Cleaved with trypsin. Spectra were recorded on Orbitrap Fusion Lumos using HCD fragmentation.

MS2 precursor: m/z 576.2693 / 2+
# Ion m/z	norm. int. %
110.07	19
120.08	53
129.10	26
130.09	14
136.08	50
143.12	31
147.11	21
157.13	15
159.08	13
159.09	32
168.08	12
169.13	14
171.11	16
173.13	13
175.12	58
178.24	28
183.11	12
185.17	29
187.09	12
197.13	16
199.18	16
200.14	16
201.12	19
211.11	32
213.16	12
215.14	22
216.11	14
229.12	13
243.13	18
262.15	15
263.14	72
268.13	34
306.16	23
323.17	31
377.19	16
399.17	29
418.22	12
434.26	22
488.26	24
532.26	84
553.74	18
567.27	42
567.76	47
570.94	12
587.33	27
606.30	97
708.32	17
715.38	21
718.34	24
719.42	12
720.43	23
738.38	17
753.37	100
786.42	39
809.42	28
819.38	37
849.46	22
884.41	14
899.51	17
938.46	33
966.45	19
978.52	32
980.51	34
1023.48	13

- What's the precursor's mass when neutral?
  By the relation M = (m/z − 1.00728) × 2, M is 1150.524 Da.

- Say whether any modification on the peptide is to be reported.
  Modifications to report: none.

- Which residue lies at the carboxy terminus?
  R, that is, arginine.

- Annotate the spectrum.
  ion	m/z
y4+	532.26
y1+	175.12
imm(F)	120.08
parent-NH3++	567.76
parent-H2O++	567.27
y6+	819.38
imm(W)	159.09
y5+	718.34
y2+	306.16
y7+	966.45
y8+	1023.48
b2-H2O+	168.08

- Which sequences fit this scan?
  QGFTWPEMR (confidence 0.99)

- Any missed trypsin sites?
  No missed cleavages.

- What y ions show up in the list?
  y1, y2, y4, y5, y6, y7 and y8.

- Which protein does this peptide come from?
  Transcription-repair-coupling factor (mfd, Q2RMB9), residues 462 to 470; the same sequence is also encoded elsewhere (other genes: 1).

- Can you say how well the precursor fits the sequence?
  By calculation the m/z is 576.2688, which means an error of +0.9 ppm.